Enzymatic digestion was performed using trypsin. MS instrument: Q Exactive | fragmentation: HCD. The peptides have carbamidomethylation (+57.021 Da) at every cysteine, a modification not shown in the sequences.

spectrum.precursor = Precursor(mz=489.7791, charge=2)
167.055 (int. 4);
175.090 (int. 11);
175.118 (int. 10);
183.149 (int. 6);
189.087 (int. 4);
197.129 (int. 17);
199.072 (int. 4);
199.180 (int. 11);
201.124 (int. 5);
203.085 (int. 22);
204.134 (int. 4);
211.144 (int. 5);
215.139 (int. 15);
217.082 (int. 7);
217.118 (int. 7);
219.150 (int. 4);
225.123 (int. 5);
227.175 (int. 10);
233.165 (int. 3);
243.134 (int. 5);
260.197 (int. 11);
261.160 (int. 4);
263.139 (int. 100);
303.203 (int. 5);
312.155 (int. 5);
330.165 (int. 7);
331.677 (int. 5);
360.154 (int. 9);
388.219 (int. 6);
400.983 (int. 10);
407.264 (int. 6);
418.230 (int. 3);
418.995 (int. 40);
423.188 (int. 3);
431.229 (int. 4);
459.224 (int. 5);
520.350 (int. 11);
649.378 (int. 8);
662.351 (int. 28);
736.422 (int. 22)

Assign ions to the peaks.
[(260.20, "y2 +IK"), (407.26, "y3 +F"), (520.35, "y4 +L"), (736.42, "y6 +SE"), (243.13, "b2 +EL"), (330.17, "b3 +S"), (225.12, "b2-H2O"), (312.16, "b3-H2O"), (215.14, "a2")]

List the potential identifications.
ELSELFIK
Confidence in the match: confident

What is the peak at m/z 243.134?
It is b2 at m/z 243.134: the first 2 residues (EL), charge 1+.

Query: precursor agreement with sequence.
Calculated m/z 489.7790 implies an error of +0.3 ppm.

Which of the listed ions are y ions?
y2, y3, y4 and y6.

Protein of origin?
ADP-heptose:LPS heptosyltransferase (rfaC1, O67498), residues 176 to 183.